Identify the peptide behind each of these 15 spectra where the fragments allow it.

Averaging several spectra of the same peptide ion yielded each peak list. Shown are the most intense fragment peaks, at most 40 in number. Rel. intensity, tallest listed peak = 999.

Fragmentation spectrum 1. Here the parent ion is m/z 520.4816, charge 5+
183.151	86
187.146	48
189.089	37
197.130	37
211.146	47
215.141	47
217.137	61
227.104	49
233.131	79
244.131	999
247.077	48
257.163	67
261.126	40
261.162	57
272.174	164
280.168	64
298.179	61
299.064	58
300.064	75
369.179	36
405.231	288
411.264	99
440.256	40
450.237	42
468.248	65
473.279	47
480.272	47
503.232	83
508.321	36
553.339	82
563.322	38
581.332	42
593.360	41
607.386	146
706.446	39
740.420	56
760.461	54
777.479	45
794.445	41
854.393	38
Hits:
#1 QYLSIGN(deam)QTILEHSVHALLAHPR (strong)
Monoisotopic mass: 2597.3714 Da
Intensity explained: 13%
Annotation:
272.174: y2
480.272: y4
593.360: y5
706.446: y6
740.420: y13++
760.461: y7-NH3
777.479: y7

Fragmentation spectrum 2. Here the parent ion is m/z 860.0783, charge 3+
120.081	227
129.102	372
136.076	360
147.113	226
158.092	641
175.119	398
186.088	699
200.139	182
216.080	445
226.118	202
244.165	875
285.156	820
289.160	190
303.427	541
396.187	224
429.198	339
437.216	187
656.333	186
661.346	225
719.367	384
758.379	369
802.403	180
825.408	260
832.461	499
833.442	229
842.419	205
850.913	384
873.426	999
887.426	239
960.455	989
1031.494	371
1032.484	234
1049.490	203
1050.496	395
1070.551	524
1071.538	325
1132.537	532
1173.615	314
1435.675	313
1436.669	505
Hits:
#1 QVQGFEIN(deam)GNTGSLTASPDC(cam)VINR (moderate)
#2 QVQGFEINGN(deam)TGSLTASPDC(cam)VINR (very weak)
Same sequence; the site is what is uncertain.
Annotation under the best match:
120.081: immonium F
158.092: y1-NH3
175.119: y1
200.139: a2
285.156: int VQG
289.160: y2
396.187: b4-NH3
437.216: y7++
661.346: y5
802.403: b7
873.426: y7
960.455: y8
1031.494: y9
1032.484: y9 iso1
1132.537: y10

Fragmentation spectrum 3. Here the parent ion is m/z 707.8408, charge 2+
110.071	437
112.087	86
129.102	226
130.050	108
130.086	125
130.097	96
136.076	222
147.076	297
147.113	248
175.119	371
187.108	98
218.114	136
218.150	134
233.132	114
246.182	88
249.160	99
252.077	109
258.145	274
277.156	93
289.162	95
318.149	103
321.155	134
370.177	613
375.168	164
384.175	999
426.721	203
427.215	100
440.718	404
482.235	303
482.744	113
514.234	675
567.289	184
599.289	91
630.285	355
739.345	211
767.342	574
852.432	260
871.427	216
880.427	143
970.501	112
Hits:
#1 REAEGSHIM(ox)LGAQ (very strong)
Monoisotopic mass: 1413.6671 Da
Intensity explained: 54%
Annotation:
110.071: immonium H
112.087: immonium R-NH3
130.050: y1-NH3
147.076: y1
218.114: y2
318.149: int M(ox)LG
375.168: b7-H2O++
384.175: b7++
440.718: b8++
514.234: b9++
599.289: b11++
630.285: b6
739.345: a7
767.342: b7
852.432: a8
880.427: b8

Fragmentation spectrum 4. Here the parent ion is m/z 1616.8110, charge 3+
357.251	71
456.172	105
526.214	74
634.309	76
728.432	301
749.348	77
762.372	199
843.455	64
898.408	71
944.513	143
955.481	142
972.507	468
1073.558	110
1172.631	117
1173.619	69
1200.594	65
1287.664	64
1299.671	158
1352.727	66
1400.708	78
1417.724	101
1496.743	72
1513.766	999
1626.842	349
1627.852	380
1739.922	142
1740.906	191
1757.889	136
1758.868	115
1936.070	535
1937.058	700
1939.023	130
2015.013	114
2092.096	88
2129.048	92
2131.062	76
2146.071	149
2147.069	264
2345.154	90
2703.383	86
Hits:
#1 QRYWGAPIPMVTLEDGTVMPTPDDQ(deam)LPVILPEDVVMDGINSPIK (strong)
Monoisotopic mass: 4847.4112 Da
Intensity explained: 90%
Annotation:
357.251: y3
526.214: int PTPDD
634.309: b4
728.432: y7
762.372: b6
843.455: y8
944.513: a8
955.481: b8-NH3
972.507: b8
1073.558: y10
1172.631: y11
1173.619: y11 iso1
1200.594: b10
1287.664: y12
1299.671: b11
1400.708: b12
1417.724: y26++
1496.743: b13-NH3
1513.766: b13
1626.842: y15
1627.852: y15 iso1
1739.922: y16
1740.906: y16 iso1
1757.889: b15
1758.868: b15 iso1
1936.070: y18
1937.058: y18 iso1
2015.013: b18
2129.048: b19-NH3
2146.071: b19
2147.069: b19 iso1
2703.383: y25

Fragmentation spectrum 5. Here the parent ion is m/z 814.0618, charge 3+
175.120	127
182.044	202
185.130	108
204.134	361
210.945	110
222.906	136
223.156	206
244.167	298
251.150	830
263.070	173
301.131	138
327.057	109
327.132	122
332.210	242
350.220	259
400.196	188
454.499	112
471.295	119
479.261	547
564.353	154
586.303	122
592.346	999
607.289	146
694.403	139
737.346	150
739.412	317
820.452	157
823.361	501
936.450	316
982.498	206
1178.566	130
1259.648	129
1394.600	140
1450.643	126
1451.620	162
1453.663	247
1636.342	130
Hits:
#1 QRVHLADGLGPDNMLSEEAMTR (strong)
Monoisotopic mass: 2439.1635 Da
Intensity explained: 17%
Annotation:
175.120: y1
607.289: y5
820.452: b7
823.361: y7
936.450: y8
1259.648: b12
1450.643: y13

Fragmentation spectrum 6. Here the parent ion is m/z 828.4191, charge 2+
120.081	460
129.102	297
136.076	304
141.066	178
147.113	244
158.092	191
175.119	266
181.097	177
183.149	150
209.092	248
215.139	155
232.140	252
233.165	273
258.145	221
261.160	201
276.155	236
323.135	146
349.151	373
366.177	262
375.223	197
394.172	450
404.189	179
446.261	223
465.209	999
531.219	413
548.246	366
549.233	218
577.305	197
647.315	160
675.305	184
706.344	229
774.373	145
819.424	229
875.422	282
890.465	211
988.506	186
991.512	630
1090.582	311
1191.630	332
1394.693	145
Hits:
#1 Q(pyro)PANATVTAIEMAVEK (very strong)
Monoisotopic mass: 1654.8236 Da
Intensity explained: 59%
Annotation:
129.102: y1-H2O
147.113: y1
181.097: a2
209.092: b2
258.145: y2-H2O
276.155: y2
366.177: a4
375.223: y3
394.172: b4
446.261: y4
465.209: b5
548.246: b6-H2O
549.233: b6-NH3
577.305: y5
647.315: b7-H2O
706.344: y6
819.424: y7
890.465: y8
991.512: y9
1090.582: y10
1191.630: y11

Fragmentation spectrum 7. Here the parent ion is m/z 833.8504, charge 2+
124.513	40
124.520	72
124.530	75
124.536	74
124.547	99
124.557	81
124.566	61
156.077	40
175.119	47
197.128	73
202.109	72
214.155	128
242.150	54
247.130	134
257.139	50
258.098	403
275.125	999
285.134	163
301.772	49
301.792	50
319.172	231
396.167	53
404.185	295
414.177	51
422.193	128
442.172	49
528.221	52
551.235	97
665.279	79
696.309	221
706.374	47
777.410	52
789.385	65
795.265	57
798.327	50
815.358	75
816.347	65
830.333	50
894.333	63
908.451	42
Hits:
#1 QLSSEEVVEEM(ox)M(ox)SH (strong)
Monoisotopic mass: 1665.6862 Da
Intensity explained: 10%
Annotation:
156.077: y1
214.155: a2
242.150: b2
528.221: b5-NH3
795.265: y6
830.333: y7-CH4SO
894.333: y7

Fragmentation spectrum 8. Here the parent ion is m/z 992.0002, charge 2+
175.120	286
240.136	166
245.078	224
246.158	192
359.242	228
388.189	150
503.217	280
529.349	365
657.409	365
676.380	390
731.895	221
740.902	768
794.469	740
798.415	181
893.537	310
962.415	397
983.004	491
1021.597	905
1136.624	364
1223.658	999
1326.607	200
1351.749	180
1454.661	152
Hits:
#1 Q(pyro)YLDEKSDGAVHQGIIAR (very strong)
Monoisotopic mass: 1981.9858 Da
Intensity explained: 98%
Annotation:
175.120: y1
245.078: int DE
246.158: y2
359.242: y3
388.189: b3
503.217: b4
529.349: y5
657.409: y6
676.380: y13++
731.895: y14-H2O++
740.902: y14++
794.469: y7
798.415: y15++
893.537: y8
962.415: b8
983.004: precursor-H2O++
1021.597: y10
1136.624: y11
1223.658: y12
1326.607: b12
1351.749: y13
1454.661: b13

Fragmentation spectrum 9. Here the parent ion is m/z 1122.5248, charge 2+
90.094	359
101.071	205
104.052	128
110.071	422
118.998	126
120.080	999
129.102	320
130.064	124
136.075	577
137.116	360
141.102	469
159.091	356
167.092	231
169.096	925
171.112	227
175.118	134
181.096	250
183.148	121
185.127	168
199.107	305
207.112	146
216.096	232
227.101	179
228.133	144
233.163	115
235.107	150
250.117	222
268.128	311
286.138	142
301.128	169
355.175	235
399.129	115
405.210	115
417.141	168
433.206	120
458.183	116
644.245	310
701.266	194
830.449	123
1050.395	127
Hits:
#1 PTSFLNTMLSNSSMNTAHYK (weak)
Annotation:
104.052: immonium M
110.071: immonium H
120.080: immonium F
129.102: y1-H2O
136.075: immonium Y
171.112: a2
181.096: b2-H2O
199.107: b2
268.128: b3-H2O
286.138: b3
405.210: a4
433.206: b4

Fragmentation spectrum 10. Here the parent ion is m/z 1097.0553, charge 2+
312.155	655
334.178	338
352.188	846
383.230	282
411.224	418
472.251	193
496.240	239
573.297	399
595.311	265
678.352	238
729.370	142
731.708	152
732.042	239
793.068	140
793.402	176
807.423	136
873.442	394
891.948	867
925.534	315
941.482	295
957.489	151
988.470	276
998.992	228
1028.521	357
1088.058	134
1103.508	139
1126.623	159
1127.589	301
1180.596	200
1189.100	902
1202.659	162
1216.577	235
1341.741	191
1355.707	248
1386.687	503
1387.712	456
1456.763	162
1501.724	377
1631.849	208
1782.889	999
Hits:
#1 PVDVPAIN(deam)GILDDGKDTPAER (very strong)
Monoisotopic mass: 2192.0961 Da
Intensity explained: 53%
Annotation:
312.155: b3
383.230: a4
411.224: b4
472.251: y4
573.297: y5
807.423: b8
873.442: y8
891.948: y17++
941.482: y18++
988.470: y9
998.992: y19++
1088.058: precursor-H2O++
1103.508: y10
1216.577: y11
1386.687: y13
1387.712: y13 iso1
1501.724: y14
1782.889: y17

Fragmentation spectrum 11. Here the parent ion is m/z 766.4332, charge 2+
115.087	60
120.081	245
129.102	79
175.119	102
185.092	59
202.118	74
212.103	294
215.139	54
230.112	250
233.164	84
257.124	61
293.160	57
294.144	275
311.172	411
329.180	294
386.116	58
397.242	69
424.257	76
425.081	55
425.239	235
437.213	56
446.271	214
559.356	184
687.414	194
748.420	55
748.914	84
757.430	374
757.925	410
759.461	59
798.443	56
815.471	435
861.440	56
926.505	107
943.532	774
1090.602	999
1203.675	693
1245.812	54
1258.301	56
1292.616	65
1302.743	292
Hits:
#1 QTVLFQQQLGTLR (very strong)
Monoisotopic mass: 1530.8518 Da
Intensity explained: 84%
Annotation:
120.081: immonium F
175.119: y1
202.118: a2
212.103: b2-H2O
215.139: int TL
230.112: b2
257.124: int QQ
311.172: b3-H2O
329.180: b3
424.257: b4-H2O
425.239: b4-NH3
446.271: y4
559.356: y5
687.414: y6
757.430: precursor-H2O++
757.925: precursor-NH3++
798.443: y7-NH3
815.471: y7
926.505: y8-NH3
943.532: y8
1090.602: y9
1203.675: y10
1302.743: y11

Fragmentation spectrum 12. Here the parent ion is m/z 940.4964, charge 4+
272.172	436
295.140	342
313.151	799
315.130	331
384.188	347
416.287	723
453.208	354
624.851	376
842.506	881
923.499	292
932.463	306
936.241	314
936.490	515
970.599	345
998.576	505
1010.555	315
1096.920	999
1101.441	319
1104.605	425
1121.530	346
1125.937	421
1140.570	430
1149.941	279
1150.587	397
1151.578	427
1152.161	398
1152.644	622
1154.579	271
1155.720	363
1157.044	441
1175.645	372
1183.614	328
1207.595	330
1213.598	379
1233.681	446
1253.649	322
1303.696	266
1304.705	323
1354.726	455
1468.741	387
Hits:
#1 PNTASPYASYLQYGHIAGIDEILEGKKPITDLGVK (strong)
Monoisotopic mass: 3757.9567 Da
Intensity explained: 51%
Annotation:
295.140: b3-H2O
313.151: b3
384.188: b4
416.287: y4
453.208: b5-H2O
842.506: y8
936.241: precursor-NH3++++
936.490: precursor-NH3++++ iso1
970.599: y9
998.576: y19++
1096.920: y30+++
1125.937: y31+++
1152.161: y22++
1152.644: y22++ iso1
1155.720: y11
1233.681: y23++
1253.649: precursor+++

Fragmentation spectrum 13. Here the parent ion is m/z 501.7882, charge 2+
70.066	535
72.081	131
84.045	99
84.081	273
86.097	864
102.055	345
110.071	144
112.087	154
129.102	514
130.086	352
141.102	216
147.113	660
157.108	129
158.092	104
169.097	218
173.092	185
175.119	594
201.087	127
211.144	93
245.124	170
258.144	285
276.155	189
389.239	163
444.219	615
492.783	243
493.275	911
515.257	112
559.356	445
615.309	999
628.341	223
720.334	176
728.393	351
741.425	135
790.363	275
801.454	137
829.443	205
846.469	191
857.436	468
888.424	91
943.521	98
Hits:
#1 RATDAILSR (very strong)
Monoisotopic mass: 1001.5618 Da
Intensity explained: 42%
Annotation:
86.097: immonium L/I
112.087: immonium R-NH3
157.108: y1-H2O
158.092: y1-NH3
175.119: y1
245.124: y2-NH3
444.219: b4
492.783: precursor-H2O++
493.275: precursor-NH3++
515.257: b5
559.356: y5
628.341: b6
741.425: b7
829.443: y8-NH3
846.469: y8

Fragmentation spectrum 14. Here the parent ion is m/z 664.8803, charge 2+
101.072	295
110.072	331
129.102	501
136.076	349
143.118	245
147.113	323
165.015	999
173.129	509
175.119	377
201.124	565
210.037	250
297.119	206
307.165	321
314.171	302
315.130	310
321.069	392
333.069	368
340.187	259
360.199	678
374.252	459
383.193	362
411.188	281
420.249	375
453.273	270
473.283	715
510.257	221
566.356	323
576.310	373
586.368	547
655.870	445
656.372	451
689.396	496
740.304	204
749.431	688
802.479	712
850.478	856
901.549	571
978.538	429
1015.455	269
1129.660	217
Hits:
#1 QADIVLLSDARK (very strong)
Monoisotopic mass: 1327.7460 Da
Intensity explained: 35%
Annotation:
101.072: a1
129.102: y1-H2O
147.113: y1
297.119: b3-H2O
315.130: b3
374.252: y3
411.188: b4-NH3
510.257: b5-NH3
576.310: y5
655.870: precursor-H2O++
656.372: precursor-NH3++
689.396: y6
802.479: y7
901.549: y8
1129.660: y10

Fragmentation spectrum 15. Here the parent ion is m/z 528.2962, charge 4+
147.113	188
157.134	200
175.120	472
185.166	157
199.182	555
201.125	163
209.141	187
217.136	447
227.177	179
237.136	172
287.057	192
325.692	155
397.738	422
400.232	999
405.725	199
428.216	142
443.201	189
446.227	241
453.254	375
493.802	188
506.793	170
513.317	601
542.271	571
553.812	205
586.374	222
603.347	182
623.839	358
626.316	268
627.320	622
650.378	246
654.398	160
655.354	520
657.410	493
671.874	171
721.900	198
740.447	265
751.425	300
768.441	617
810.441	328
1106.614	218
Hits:
#1 RDGNVIIHVANGITHIGPAR (very strong)
Monoisotopic mass: 2109.1556 Da
Intensity explained: 62%
Annotation:
175.120: y1
199.182: int II-CO
209.141: int HV-CO
227.177: int II
237.136: int HV
325.692: y6++
400.232: y4
443.201: b4
453.254: b8++
513.317: y5
542.271: b5
553.812: y11++
603.347: y12++
623.839: b12++
650.378: y6
655.354: b6
671.874: y13++
721.900: b14-H2O++
740.447: a7
751.425: y7
768.441: b7
1106.614: y11

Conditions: The sample is from Escherichia coli. Frag. method: HCD.